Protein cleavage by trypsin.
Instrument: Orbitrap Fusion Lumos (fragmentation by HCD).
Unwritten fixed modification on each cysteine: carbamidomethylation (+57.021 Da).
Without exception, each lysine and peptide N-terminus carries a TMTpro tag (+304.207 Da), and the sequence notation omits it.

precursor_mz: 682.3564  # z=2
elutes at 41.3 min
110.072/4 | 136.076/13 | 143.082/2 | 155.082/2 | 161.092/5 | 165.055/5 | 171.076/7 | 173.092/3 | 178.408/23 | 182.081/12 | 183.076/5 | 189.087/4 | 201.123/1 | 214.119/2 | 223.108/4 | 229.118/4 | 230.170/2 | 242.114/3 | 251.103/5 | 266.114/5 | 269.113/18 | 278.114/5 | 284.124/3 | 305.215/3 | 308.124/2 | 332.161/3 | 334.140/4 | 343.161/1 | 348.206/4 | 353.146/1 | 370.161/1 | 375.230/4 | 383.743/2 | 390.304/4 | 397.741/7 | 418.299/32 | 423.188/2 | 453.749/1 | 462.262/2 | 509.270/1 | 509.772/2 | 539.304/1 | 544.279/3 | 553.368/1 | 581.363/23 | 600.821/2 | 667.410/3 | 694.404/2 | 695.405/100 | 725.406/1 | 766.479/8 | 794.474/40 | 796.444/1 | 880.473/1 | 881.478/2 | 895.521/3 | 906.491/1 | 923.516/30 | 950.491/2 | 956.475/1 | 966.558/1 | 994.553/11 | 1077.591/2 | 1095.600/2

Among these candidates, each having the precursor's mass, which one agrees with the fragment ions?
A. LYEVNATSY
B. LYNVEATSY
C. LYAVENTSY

Candidate B: LYNVEATSY. Number of matched b and y ions: 8 for A, 10 for B and 7 for C.

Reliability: 0.99
Assigned peaks:
182.081  y1
269.113  y2
370.161  y3
418.299  b1
581.363  b2
695.405  b3
794.474  b4
923.516  b5
994.553  b6
1095.600  b7
251.103  y2-18
423.188  y4-18
906.491  b5-17
1077.591  b7-18
390.304  a1
553.368  a2
667.410  a3
766.479  a4
895.521  a5
966.558  a6
155.082  int AT-18
161.092  int TS-28
171.076  int TS-18
173.092  int AT
189.087  int TS
201.123  int VE-28
214.119  int NV
229.118  int VE
278.114  int YN
343.161  int NVE
136.076  imm. Y
305.215  intact tag